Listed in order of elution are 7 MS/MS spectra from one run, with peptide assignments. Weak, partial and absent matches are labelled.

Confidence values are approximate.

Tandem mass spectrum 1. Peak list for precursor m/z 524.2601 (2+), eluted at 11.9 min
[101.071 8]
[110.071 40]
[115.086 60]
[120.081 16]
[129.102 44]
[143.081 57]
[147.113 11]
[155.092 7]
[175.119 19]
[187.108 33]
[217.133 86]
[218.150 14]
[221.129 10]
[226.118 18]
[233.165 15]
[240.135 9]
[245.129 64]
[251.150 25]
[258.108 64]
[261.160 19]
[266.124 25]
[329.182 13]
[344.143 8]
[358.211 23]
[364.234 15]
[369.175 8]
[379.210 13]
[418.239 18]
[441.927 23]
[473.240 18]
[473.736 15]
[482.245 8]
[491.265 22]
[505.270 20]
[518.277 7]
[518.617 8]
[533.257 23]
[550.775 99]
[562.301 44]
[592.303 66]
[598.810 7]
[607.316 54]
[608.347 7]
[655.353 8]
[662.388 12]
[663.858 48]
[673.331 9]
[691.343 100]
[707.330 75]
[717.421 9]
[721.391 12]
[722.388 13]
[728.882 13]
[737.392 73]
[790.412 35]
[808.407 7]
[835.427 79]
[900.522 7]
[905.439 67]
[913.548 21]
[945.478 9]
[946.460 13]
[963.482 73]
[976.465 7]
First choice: AADVEAC[Propionamide]VAK
Reliability: favoured, 75%
Interpreted peaks:
[101.071 8] (?)
[110.071 40] (?)
[115.086 60] (a2)
[120.081 16] (?)
[129.102 44] (y1-H2O)
[143.081 57] (b2)
[147.113 11] (y1)
[155.092 7] (?)
[175.119 19] (?)
[187.108 33] (?)
[217.133 86] (?)
[218.150 14] (y2)
[221.129 10] (?)
[226.118 18] (?)
[233.165 15] (?)
[240.135 9] (?)
[245.129 64] (?)
[251.150 25] (?)
[258.108 64] (b3)
[261.160 19] (?)
[266.124 25] (?)
[329.182 13] (?)
[344.143 8] (DVE internal)
[358.211 23] (?)
[364.234 15] (?)
[369.175 8] (?)
[379.210 13] (?)
[418.239 18] (?)
[441.927 23] (?)
[473.240 18] (?)
[473.736 15] (?)
[482.245 8] (?)
[491.265 22] (y4)
[505.270 20] (?)
[518.277 7] (?)
[518.617 8] (?)
[533.257 23] (?)
[550.775 99] (?)
[562.301 44] (y5)
[592.303 66] (?)
[598.810 7] (?)
[607.316 54] (?)
[608.347 7] (?)
[655.353 8] (?)
[662.388 12] (?)
[663.858 48] (?)
[673.331 9] (y6-H2O)
[691.343 100] (y6)
[707.330 75] (?)
[717.421 9] (?)
[721.391 12] (?)
[722.388 13] (?)
[728.882 13] (?)
[737.392 73] (?)
[790.412 35] (y7)
[808.407 7] (?)
[835.427 79] (?)
[900.522 7] (?)
[905.439 67] (y8)
[913.548 21] (?)
[945.478 9] (?)
[946.460 13] (?)
[963.482 73] (?)
[976.465 7] (?)

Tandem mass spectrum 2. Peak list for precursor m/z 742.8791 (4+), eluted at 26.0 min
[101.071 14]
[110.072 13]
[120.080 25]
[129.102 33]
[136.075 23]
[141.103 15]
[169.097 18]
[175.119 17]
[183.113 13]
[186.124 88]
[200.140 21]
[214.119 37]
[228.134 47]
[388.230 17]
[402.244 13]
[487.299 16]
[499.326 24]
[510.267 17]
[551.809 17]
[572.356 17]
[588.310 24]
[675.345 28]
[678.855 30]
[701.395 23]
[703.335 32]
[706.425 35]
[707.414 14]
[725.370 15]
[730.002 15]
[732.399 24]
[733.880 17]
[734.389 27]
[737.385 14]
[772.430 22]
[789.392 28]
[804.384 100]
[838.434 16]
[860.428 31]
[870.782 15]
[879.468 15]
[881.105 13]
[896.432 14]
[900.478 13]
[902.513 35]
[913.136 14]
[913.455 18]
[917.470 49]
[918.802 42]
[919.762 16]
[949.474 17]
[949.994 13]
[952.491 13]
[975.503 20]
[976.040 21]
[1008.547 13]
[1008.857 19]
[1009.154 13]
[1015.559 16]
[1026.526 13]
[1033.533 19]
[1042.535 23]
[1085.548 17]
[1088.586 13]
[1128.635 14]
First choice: NVLEDHEVRPSKSLGQNFLTDENVAR picked at isotope +1
Reliability: probable, 85%
Protein's organism: Akkermansia muciniphila
Interpreted peaks:
[101.071 14] (immonium Q)
[110.072 13] (immonium H)
[120.080 25] (immonium F)
[129.102 33] (?)
[136.075 23] (?)
[141.103 15] (?)
[169.097 18] (?)
[175.119 17] (y1)
[183.113 13] (?)
[186.124 88] (a2)
[200.140 21] (?)
[214.119 37] (b2)
[228.134 47] (?)
[388.230 17] (?)
[402.244 13] (?)
[487.299 16] (?)
[499.326 24] (?)
[510.267 17] (?)
[551.809 17] (?)
[572.356 17] (?)
[588.310 24] (y5)
[675.345 28] (?)
[678.855 30] (?)
[701.395 23] (?)
[703.335 32] (y6)
[706.425 35] (?)
[707.414 14] (?)
[725.370 15] (?)
[730.002 15] (?)
[732.399 24] (?)
[733.880 17] (?)
[734.389 27] (?)
[737.385 14] (?)
[772.430 22] (?)
[789.392 28] (?)
[804.384 100] (y7)
[838.434 16] (?)
[860.428 31] (?)
[870.782 15] (?)
[879.468 15] (?)
[881.105 13] (y23+++)
[896.432 14] (?)
[900.478 13] (?)
[902.513 35] (?)
[913.136 14] (?)
[913.455 18] (?)
[917.470 49] (y8)
[918.802 42] (y24+++)
[919.762 16] (?)
[949.474 17] (?)
[949.994 13] (?)
[952.491 13] (b17++)
[975.503 20] (?)
[976.040 21] (?)
[1008.547 13] (?)
[1008.857 19] (?)
[1009.154 13] (?)
[1015.559 16] (?)
[1026.526 13] (?)
[1033.533 19] (?)
[1042.535 23] (?)
[1085.548 17] (?)
[1088.586 13] (?)
[1128.635 14] (?)

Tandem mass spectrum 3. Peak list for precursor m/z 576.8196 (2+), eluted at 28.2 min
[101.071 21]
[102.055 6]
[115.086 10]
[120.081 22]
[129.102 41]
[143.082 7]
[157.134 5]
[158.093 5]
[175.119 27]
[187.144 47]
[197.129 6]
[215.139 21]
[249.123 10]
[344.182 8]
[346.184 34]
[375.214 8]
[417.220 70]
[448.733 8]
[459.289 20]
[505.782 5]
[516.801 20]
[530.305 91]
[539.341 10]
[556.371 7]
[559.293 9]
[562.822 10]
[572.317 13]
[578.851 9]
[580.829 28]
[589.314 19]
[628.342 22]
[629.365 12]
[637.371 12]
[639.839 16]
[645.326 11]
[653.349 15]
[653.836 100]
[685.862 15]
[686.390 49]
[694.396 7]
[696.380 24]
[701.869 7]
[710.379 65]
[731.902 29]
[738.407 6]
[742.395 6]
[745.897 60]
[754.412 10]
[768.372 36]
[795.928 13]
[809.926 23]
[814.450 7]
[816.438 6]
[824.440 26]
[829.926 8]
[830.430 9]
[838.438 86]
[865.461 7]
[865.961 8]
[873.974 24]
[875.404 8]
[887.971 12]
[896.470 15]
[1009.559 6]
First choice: AALKDFISMR picked at isotope +1
Reliability: favoured, 80%
Interpreted peaks:
[101.071 21] (?)
[102.055 6] (?)
[115.086 10] (a2)
[120.081 22] (immonium F)
[129.102 41] (?)
[143.082 7] (b2)
[157.134 5] (?)
[158.093 5] (y1-NH3)
[175.119 27] (y1)
[187.144 47] (?)
[197.129 6] (?)
[215.139 21] (?)
[249.123 10] (?)
[344.182 8] (?)
[346.184 34] (?)
[375.214 8] (?)
[417.220 70] (?)
[448.733 8] (y7++)
[459.289 20] (?)
[505.782 5] (?)
[516.801 20] (?)
[530.305 91] (?)
[539.341 10] (?)
[556.371 7] (?)
[559.293 9] (?)
[562.822 10] (?)
[572.317 13] (?)
[578.851 9] (?)
[580.829 28] (?)
[589.314 19] (?)
[628.342 22] (b6-H2O)
[629.365 12] (?)
[637.371 12] (?)
[639.839 16] (?)
[645.326 11] (?)
[653.349 15] (y5)
[653.836 100] (?)
[685.862 15] (?)
[686.390 49] (?)
[694.396 7] (?)
[696.380 24] (?)
[701.869 7] (?)
[710.379 65] (?)
[731.902 29] (?)
[738.407 6] (?)
[742.395 6] (?)
[745.897 60] (?)
[754.412 10] (?)
[768.372 36] (y6)
[795.928 13] (?)
[809.926 23] (?)
[814.450 7] (?)
[816.438 6] (?)
[824.440 26] (?)
[829.926 8] (?)
[830.430 9] (?)
[838.438 86] (?)
[865.461 7] (?)
[865.961 8] (?)
[873.974 24] (?)
[875.404 8] (?)
[887.971 12] (?)
[896.470 15] (y7)
[1009.559 6] (y8)

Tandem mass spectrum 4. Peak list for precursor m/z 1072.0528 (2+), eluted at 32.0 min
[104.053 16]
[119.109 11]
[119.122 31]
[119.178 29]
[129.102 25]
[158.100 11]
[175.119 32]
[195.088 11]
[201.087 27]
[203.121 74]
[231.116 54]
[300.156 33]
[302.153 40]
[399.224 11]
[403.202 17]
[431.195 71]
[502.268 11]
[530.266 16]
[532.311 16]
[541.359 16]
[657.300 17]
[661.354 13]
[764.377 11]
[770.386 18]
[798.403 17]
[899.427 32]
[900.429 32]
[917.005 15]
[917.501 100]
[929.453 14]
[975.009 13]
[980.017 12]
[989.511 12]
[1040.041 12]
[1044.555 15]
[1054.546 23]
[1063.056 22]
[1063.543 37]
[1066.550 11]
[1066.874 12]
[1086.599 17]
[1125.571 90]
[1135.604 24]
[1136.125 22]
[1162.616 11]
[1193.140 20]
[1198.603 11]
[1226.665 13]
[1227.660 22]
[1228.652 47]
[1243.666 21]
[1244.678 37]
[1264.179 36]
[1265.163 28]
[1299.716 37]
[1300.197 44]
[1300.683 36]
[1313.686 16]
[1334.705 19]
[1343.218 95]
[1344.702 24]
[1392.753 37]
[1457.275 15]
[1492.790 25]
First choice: GHDSFLLEPELYAEPIRR picked at isotope +1
Reliability: probable, 90%
Protein's organism: Akkermansia muciniphila
Interpreted peaks:
[104.053 16] (?)
[119.109 11] (?)
[119.122 31] (?)
[119.178 29] (?)
[129.102 25] (?)
[158.100 11] (?)
[175.119 32] (y1)
[195.088 11] (b2)
[201.087 27] (?)
[203.121 74] (?)
[231.116 54] (?)
[300.156 33] (?)
[302.153 40] (?)
[399.224 11] (?)
[403.202 17] (?)
[431.195 71] (?)
[502.268 11] (?)
[530.266 16] (?)
[532.311 16] (?)
[541.359 16] (y4)
[657.300 17] (b6)
[661.354 13] (?)
[764.377 11] (?)
[770.386 18] (b7)
[798.403 17] (?)
[899.427 32] (b8)
[900.429 32] (b8 isotope)
[917.005 15] (y15++)
[917.501 100] (y15++ isotope)
[929.453 14] (?)
[975.009 13] (?)
[980.017 12] (?)
[989.511 12] (?)
[1040.041 12] (?)
[1044.555 15] (?)
[1054.546 23] (?)
[1063.056 22] (precursor-NH3++)
[1063.543 37] (?)
[1066.550 11] (?)
[1066.874 12] (?)
[1086.599 17] (?)
[1125.571 90] (?)
[1135.604 24] (?)
[1136.125 22] (?)
[1162.616 11] (?)
[1193.140 20] (?)
[1198.603 11] (?)
[1226.665 13] (y10-NH3)
[1227.660 22] (y10-NH3 isotope)
[1228.652 47] (?)
[1243.666 21] (y10)
[1244.678 37] (y10 isotope)
[1264.179 36] (?)
[1265.163 28] (?)
[1299.716 37] (?)
[1300.197 44] (?)
[1300.683 36] (?)
[1313.686 16] (?)
[1334.705 19] (?)
[1343.218 95] (?)
[1344.702 24] (?)
[1392.753 37] (?)
[1457.275 15] (?)
[1492.790 25] (?)

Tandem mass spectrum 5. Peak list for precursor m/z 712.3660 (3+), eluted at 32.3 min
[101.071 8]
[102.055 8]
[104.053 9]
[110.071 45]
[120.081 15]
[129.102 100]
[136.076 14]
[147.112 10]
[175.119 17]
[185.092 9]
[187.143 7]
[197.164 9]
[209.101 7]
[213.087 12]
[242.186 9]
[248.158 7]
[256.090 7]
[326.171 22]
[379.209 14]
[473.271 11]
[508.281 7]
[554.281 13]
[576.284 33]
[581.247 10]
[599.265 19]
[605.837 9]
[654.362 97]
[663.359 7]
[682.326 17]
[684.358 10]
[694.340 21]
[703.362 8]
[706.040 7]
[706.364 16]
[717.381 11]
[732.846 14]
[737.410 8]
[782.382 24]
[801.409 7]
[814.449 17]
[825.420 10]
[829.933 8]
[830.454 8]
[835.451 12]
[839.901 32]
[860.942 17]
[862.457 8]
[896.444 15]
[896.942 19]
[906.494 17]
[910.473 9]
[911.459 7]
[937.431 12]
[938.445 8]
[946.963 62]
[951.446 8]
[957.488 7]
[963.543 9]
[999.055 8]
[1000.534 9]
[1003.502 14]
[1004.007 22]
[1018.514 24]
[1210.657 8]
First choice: KITIDVTPDGLCEVRDFGR picked at isotope +1
Reliability: probable, 90%
Protein's organism: Akkermansia muciniphila
Interpreted peaks:
[101.071 8] (?)
[102.055 8] (immonium E)
[104.053 9] (?)
[110.071 45] (?)
[120.081 15] (immonium F)
[129.102 100] (?)
[136.076 14] (?)
[147.112 10] (?)
[175.119 17] (y1)
[185.092 9] (?)
[187.143 7] (?)
[197.164 9] (?)
[209.101 7] (?)
[213.087 12] (?)
[242.186 9] (b2)
[248.158 7] (?)
[256.090 7] (?)
[326.171 22] (?)
[379.209 14] (y3)
[473.271 11] (?)
[508.281 7] (?)
[554.281 13] (?)
[576.284 33] (y10++)
[581.247 10] (?)
[599.265 19] (?)
[605.837 9] (?)
[654.362 97] (?)
[663.359 7] (?)
[682.326 17] (y12++)
[684.358 10] (?)
[694.340 21] (?)
[703.362 8] (?)
[706.040 7] (precursor-H2O+++)
[706.364 16] (precursor-NH3+++)
[717.381 11] (?)
[732.846 14] (y13++)
[737.410 8] (?)
[782.382 24] (y14++)
[801.409 7] (?)
[814.449 17] (?)
[825.420 10] (?)
[829.933 8] (?)
[830.454 8] (?)
[835.451 12] (?)
[839.901 32] (y15++)
[860.942 17] (?)
[862.457 8] (?)
[896.444 15] (y16++)
[896.942 19] (y16++ isotope)
[906.494 17] (?)
[910.473 9] (?)
[911.459 7] (?)
[937.431 12] (?)
[938.445 8] (y17-NH3++)
[946.963 62] (y17++)
[951.446 8] (?)
[957.488 7] (?)
[963.543 9] (?)
[999.055 8] (?)
[1000.534 9] (?)
[1003.502 14] (y18++)
[1004.007 22] (y18++ isotope)
[1018.514 24] (?)
[1210.657 8] (?)

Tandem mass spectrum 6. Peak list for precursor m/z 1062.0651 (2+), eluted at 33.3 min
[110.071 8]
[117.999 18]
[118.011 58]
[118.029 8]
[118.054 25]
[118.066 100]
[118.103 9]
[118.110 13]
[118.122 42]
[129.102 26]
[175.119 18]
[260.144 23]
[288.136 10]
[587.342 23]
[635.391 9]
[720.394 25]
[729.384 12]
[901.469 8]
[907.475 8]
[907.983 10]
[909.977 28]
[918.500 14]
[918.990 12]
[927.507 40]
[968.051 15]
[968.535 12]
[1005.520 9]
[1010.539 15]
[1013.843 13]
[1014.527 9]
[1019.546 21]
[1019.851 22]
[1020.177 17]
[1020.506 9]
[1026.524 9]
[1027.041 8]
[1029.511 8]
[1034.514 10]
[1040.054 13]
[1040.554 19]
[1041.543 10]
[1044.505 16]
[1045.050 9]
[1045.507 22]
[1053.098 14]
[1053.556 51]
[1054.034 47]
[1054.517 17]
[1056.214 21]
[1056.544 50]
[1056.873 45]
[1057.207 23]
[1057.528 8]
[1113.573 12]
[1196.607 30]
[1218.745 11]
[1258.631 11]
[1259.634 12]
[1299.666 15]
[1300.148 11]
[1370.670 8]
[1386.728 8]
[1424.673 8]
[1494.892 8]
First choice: C[Propionamide]IPLGELGRGEPAPCILTGR
Reliability: uncertain, 40%
Interpreted peaks:
[110.071 8] (?)
[117.999 18] (?)
[118.011 58] (?)
[118.029 8] (?)
[118.054 25] (?)
[118.066 100] (?)
[118.103 9] (?)
[118.110 13] (?)
[118.122 42] (?)
[129.102 26] (?)
[175.119 18] (y1)
[260.144 23] (a2)
[288.136 10] (b2)
[587.342 23] (?)
[635.391 9] (?)
[720.394 25] (y14++)
[729.384 12] (?)
[901.469 8] (?)
[907.475 8] (?)
[907.983 10] (?)
[909.977 28] (y18-NH3++)
[918.500 14] (y18++)
[918.990 12] (?)
[927.507 40] (y9)
[968.051 15] (?)
[968.535 12] (?)
[1005.520 9] (?)
[1010.539 15] (b9)
[1013.843 13] (?)
[1014.527 9] (?)
[1019.546 21] (?)
[1019.851 22] (?)
[1020.177 17] (?)
[1020.506 9] (?)
[1026.524 9] (?)
[1027.041 8] (?)
[1029.511 8] (?)
[1034.514 10] (?)
[1040.054 13] (?)
[1040.554 19] (?)
[1041.543 10] (?)
[1044.505 16] (?)
[1045.050 9] (?)
[1045.507 22] (?)
[1053.098 14] (?)
[1053.556 51] (precursor-NH3++)
[1054.034 47] (?)
[1054.517 17] (?)
[1056.214 21] (?)
[1056.544 50] (y10)
[1056.873 45] (?)
[1057.207 23] (?)
[1057.528 8] (?)
[1113.573 12] (y11)
[1196.607 30] (b11)
[1218.745 11] (?)
[1258.631 11] (?)
[1259.634 12] (?)
[1299.666 15] (?)
[1300.148 11] (?)
[1370.670 8] (?)
[1386.728 8] (?)
[1424.673 8] (?)
[1494.892 8] (?)

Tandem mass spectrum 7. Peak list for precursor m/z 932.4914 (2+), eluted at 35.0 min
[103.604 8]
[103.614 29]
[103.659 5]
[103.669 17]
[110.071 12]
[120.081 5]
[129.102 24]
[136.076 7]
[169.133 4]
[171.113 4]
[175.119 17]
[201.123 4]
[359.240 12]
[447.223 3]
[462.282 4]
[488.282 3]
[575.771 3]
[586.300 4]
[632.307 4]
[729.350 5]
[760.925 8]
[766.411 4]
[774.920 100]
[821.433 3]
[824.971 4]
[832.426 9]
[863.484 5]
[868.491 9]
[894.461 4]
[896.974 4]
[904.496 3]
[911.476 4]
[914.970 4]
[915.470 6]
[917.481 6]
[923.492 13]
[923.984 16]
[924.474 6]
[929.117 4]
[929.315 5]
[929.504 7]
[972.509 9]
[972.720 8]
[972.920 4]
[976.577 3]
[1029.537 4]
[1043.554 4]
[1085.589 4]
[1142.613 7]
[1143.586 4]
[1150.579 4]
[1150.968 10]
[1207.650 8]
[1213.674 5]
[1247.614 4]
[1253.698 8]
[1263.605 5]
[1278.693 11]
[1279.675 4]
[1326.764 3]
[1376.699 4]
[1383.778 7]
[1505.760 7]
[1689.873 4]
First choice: SLDNRAGC[Propionamide]YVLIEALR
Reliability: favoured, 70%
Interpreted peaks:
[103.604 8] (?)
[103.614 29] (?)
[103.659 5] (?)
[103.669 17] (?)
[110.071 12] (?)
[120.081 5] (?)
[129.102 24] (?)
[136.076 7] (immonium Y)
[169.133 4] (?)
[171.113 4] (?)
[175.119 17] (y1)
[201.123 4] (b2)
[359.240 12] (y3)
[447.223 3] (?)
[462.282 4] (?)
[488.282 3] (y4)
[575.771 3] (b10++)
[586.300 4] (b5)
[632.307 4] (b11++)
[729.350 5] (?)
[760.925 8] (?)
[766.411 4] (y13-NH3++)
[774.920 100] (y13++)
[821.433 3] (?)
[824.971 4] (?)
[832.426 9] (y14++)
[863.484 5] (?)
[868.491 9] (?)
[894.461 4] (?)
[896.974 4] (?)
[904.496 3] (?)
[911.476 4] (?)
[914.970 4] (?)
[915.470 6] (?)
[917.481 6] (?)
[923.492 13] (precursor-H2O++)
[923.984 16] (precursor-NH3++)
[924.474 6] (?)
[929.117 4] (?)
[929.315 5] (?)
[929.504 7] (?)
[972.509 9] (?)
[972.720 8] (?)
[972.920 4] (?)
[976.577 3] (y8)
[1029.537 4] (?)
[1043.554 4] (?)
[1085.589 4] (?)
[1142.613 7] (?)
[1143.586 4] (?)
[1150.579 4] (?)
[1150.968 10] (?)
[1207.650 8] (y10)
[1213.674 5] (?)
[1247.614 4] (?)
[1253.698 8] (?)
[1263.605 5] (b11)
[1278.693 11] (y11)
[1279.675 4] (?)
[1326.764 3] (?)
[1376.699 4] (b12)
[1383.778 7] (?)
[1505.760 7] (b13)
[1689.873 4] (b15)

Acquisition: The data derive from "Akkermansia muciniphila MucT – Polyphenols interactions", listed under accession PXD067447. The biological material was derived from Akkermansia muciniphila ATCC BAA-835. The sample: strain: MucT (ATCC BAA-835); material: cells; medium: basal medium; treatment: vehicle control; time: 21 h. The digesting enzyme was trypsin. Fragmentation was carried out by HCD, with Orbitrap Exploris 480 as the instrument.